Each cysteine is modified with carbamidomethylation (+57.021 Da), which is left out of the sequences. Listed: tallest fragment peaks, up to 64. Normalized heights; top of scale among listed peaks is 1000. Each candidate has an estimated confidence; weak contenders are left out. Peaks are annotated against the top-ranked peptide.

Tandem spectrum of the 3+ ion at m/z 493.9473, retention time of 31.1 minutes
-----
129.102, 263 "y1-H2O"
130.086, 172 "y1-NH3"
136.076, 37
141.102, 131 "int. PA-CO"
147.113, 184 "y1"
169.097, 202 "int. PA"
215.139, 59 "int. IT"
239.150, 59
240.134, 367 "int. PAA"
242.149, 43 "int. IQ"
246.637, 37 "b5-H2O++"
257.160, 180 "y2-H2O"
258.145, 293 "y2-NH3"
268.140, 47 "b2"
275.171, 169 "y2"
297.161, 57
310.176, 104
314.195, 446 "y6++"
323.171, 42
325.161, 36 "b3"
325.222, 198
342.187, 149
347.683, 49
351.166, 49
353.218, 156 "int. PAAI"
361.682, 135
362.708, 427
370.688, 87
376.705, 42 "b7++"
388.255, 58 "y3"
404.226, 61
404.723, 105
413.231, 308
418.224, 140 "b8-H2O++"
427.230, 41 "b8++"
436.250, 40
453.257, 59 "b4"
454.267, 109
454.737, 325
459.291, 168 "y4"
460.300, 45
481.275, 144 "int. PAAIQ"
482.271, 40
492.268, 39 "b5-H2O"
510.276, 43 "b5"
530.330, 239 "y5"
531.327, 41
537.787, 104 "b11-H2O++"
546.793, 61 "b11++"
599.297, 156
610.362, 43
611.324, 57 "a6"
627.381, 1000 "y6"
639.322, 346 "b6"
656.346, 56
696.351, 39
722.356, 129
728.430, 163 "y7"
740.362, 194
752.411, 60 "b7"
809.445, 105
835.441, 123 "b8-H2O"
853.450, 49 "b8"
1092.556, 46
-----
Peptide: [Gln->pyro-Glu]-QRGKGEITPAAIQK
Certainty: 0.99
Other possibilities: nothing close
PTMs: cyclisation to pyroglutamate on the N-terminus; Molecular formula: C64H110N20O20; Calculated monoisotopic mass: 1478.8205 Da; Error: -0.3 ppm; Species: Homo sapiens; Measured neutral mass: 1478.820 Da; Residues whose order the peaks leave open: Q1-R2

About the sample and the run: Species of origin: Homo sapiens. Cleaved with trypsin. The data were collected using HCD fragmentation.